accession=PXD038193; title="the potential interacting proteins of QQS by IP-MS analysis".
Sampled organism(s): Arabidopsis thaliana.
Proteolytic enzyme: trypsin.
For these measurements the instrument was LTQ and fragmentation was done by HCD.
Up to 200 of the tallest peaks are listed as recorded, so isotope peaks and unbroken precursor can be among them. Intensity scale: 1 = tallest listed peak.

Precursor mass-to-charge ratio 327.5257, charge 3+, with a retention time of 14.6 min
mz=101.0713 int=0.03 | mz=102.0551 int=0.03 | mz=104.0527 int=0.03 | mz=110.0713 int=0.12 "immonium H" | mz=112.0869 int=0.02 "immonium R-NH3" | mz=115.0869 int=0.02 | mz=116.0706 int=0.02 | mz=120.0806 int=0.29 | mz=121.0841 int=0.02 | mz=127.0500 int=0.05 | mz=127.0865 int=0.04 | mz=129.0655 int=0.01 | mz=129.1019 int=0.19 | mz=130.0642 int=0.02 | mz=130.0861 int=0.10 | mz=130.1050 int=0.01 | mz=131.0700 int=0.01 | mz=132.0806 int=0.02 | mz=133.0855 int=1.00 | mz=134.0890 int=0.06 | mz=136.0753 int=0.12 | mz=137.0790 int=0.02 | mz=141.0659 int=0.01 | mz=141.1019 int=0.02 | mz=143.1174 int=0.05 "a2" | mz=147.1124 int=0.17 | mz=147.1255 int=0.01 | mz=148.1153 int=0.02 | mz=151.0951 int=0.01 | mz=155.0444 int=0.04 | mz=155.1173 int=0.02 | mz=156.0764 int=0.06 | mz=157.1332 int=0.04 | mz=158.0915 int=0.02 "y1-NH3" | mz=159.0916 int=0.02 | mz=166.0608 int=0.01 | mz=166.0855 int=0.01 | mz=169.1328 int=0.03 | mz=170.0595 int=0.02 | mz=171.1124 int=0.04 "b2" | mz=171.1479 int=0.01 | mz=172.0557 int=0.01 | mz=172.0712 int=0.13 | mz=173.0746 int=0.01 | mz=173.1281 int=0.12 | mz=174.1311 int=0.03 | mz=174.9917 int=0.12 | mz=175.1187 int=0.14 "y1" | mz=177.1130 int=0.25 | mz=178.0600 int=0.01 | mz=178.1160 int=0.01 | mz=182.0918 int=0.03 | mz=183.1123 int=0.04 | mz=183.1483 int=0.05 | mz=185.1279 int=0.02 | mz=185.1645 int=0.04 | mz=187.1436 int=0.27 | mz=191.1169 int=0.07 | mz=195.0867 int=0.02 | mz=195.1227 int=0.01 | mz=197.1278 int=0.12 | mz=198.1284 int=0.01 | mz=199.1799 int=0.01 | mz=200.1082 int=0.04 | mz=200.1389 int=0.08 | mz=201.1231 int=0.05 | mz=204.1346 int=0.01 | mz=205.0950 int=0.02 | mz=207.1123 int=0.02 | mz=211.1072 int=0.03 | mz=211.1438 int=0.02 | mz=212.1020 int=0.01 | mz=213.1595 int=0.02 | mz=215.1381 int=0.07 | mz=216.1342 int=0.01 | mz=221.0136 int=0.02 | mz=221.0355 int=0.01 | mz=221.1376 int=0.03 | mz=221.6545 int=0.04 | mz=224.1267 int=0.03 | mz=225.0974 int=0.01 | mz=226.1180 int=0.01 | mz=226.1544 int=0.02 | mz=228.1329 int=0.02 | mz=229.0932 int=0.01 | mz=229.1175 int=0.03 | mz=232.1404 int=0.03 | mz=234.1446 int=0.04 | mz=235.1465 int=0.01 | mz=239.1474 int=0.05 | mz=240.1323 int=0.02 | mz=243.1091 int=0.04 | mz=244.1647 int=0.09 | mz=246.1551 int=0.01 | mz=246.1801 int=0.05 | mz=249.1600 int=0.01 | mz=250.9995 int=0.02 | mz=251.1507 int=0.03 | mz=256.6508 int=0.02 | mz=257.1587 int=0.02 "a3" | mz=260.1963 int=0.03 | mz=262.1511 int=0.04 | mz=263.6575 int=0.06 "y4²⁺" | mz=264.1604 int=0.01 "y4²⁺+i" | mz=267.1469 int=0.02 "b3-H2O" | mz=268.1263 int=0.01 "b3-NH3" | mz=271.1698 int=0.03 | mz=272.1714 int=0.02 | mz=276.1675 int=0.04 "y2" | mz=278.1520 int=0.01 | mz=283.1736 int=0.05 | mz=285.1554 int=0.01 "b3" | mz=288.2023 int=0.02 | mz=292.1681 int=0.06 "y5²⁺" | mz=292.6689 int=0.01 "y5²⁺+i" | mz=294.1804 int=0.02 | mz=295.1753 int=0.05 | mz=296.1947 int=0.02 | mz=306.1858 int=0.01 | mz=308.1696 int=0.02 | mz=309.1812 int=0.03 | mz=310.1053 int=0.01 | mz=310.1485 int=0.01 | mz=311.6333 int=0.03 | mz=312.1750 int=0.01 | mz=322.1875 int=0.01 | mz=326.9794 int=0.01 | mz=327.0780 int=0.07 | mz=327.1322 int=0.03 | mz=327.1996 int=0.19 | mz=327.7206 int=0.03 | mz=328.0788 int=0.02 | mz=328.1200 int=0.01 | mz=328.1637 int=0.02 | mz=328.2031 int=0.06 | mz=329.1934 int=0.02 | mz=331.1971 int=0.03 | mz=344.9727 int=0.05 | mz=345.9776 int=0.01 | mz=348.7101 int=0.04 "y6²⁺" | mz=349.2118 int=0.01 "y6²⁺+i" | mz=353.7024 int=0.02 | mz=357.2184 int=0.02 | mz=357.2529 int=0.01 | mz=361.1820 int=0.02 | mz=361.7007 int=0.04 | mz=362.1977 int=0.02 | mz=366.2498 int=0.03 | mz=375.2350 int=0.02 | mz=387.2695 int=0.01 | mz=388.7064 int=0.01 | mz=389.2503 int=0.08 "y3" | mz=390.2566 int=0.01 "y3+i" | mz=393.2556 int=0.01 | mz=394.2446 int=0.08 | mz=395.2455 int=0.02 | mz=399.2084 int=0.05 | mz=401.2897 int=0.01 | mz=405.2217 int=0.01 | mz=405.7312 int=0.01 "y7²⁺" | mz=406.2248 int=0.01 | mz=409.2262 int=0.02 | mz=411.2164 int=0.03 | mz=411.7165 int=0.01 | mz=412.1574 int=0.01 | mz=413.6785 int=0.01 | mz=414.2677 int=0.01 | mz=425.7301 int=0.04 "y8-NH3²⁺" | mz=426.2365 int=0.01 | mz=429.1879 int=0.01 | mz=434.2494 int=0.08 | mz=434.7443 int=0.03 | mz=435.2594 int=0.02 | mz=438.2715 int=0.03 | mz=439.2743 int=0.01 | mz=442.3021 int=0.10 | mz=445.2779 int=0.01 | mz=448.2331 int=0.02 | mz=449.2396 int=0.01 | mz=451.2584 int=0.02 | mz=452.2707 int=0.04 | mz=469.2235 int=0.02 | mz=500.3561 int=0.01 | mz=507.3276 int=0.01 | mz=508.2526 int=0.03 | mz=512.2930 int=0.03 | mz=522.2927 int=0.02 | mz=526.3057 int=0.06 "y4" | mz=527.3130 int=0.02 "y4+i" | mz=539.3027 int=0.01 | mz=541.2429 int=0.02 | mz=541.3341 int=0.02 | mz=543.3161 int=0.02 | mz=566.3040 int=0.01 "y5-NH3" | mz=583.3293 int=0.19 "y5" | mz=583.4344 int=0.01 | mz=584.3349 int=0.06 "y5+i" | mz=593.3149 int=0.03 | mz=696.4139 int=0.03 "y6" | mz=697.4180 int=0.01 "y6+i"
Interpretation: IGNIGHLTR
Posterior probability: 0.99
Modified residues: none
Theoretical neutral mass: 979.5563 Da
Cleavages seen: 7 of 8
Precursor neutral mass: 979.555 Da
Stretches of unproven order: I1-G2